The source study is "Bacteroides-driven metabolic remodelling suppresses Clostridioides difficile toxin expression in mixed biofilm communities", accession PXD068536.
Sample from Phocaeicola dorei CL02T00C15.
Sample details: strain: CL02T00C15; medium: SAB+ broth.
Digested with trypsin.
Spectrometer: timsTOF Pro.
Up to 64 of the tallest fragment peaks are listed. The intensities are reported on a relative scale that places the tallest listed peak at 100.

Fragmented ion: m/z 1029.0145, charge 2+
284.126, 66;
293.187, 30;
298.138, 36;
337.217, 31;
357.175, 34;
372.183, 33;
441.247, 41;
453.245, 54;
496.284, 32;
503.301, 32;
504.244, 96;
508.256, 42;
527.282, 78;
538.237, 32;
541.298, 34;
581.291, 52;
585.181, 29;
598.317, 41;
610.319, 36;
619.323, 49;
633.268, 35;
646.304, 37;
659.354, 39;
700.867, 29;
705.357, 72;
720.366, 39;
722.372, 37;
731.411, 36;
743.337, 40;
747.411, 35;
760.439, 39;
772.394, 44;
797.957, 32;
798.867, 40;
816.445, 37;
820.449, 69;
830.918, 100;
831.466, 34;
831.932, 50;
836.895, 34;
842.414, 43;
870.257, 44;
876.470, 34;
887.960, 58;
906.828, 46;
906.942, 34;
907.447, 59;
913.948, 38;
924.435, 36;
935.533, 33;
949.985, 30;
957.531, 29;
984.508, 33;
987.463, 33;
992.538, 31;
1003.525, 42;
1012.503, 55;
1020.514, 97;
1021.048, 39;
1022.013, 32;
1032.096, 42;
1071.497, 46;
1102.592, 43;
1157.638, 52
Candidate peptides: {"APDIPSATQWTSAIDLTNR": "high"}
Modified residues: none | Elemental formula: C89H141N25O31 | Calculated mass: 2056.0225 Da | Error: -3.9 ppm | Intensity explained: 15% | Bonds covered: 5 of 18 | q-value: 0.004
Ion assignments:
ion	m/z
b3	284.126
y4	503.301
b6	581.291
y6	731.411
y15^2	830.918
y18-18^2	984.508
parent-17^2	1020.514